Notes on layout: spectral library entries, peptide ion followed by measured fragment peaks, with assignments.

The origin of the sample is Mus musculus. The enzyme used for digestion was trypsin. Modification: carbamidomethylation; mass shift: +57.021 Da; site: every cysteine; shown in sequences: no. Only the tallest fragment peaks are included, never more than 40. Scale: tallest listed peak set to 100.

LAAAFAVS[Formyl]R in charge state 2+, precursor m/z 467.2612
101.071 3
110.072 10
115.087 12 int AA-CO
120.081 21 immonium F
129.102 5
136.076 7
143.081 11 int AA
147.113 3
157.133 71 a2
175.119 16 y1
185.128 81 b2
187.144 6
191.117 8 int AF-CO
211.144 5
214.118 5 int AAA
219.113 9 int AF
255.109 3
256.165 32 b3
290.148 14 y2
299.207 4 a4
304.164 5 y5²⁺
326.182 3
327.203 3 b4
343.209 4
361.185 9 int AAAF
370.178 4
372.187 3 y3-NH3
389.215 12 y3
400.189 6
414.246 9
460.251 37 y4
561.315 15
607.319 57 y5
632.352 11
678.356 42 y6
703.388 24
720.401 7
749.393 100 y7
774.424 8
820.431 44 y8
Posterior probability: 90%

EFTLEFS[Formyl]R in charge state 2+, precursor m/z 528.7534
102.055 13 a1
110.072 8
120.081 64 immonium F
129.102 14
130.087 5
136.076 11
147.112 6
155.118 9
169.133 7
175.119 18 y1
186.091 9
187.144 32 int TL-CO
197.128 6 int TL-H2O
203.121 9
204.101 6
215.139 13 int TL
231.113 42
243.134 7 int LE
249.123 64 a2
255.108 7
259.108 15 b2-H2O
277.118 11 b2
290.145 10 y2
342.144 9
344.183 6 int TLE
360.155 24 b3-H2O
391.208 24
420.185 6 y3-NH3
427.234 31
437.214 43 y3
455.228 6 y7-H2O²⁺
502.241 5
520.250 21
548.245 13 y4-H2O
566.256 100 y4
601.291 6
633.334 9
679.340 54 y5
734.383 14
780.388 72 y6
Posterior probability: 90%